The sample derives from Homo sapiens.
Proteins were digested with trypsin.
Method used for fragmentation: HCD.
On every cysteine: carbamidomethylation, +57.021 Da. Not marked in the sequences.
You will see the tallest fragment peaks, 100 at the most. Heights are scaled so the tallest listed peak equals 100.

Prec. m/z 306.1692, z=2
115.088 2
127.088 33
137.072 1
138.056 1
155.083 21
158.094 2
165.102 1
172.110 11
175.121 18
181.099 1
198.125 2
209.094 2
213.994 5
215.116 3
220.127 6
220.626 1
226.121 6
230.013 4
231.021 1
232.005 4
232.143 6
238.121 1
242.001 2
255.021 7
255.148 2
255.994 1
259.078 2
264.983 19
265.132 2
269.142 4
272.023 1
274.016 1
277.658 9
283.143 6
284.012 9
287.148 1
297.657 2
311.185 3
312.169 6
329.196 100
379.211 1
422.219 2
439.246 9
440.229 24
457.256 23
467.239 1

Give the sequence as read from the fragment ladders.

The 2+ precursor at m/z 306.1692 corresponds to a neutral mass of 610.324 Da.

y-ion ladder, read starting at the C-terminus, from H2O plus a proton (19.018):
y1 175.121: +156.103 = R
y2 232.143: +57.022 = G
y3 329.196: +97.053 = P
y4 457.256: +128.060 = Q
Step from the final y ion to the whole peptide (MH+): 154.08 = possibly G + P

Reading the b ions from the N-terminus, with a proton (1.007) as the start:
b2 155.083: +154.076 = possibly G + P
b3 283.143: +128.060 = Q
Going from the last b ion to the whole peptide (MH+ minus water): 310.18 = unidentified residues

The steps fix {154.076}QPGR, where a mass stands for residues that they leave open.

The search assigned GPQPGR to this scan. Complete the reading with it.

GP accounts for the 154.076 gap (calc. 154.074).
Calculated mass 610.319 Da; observed 610.324 Da.

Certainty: near certain
Identified fragments: 127.088 = a(2), 137.072 = b(2)-H2O, 155.083 = b(2), 158.094 = y(1)-NH3, 175.121 = y(1), 198.125 = internal PQ-CO, 215.116 = y(2)-NH3, 226.121 = internal PQ, 232.143 = y(2), 255.148 = a(3), 265.132 = b(3)-H2O, 269.142 = y(5)-NH3++, 277.658 = y(5)++, 283.143 = b(3), 297.657 = precursor-NH3++, 311.185 = y(3)-H2O, 312.169 = y(3)-NH3, 329.196 = y(3), 439.246 = y(4)-H2O, 440.229 = y(4)-NH3, 457.256 = y(4)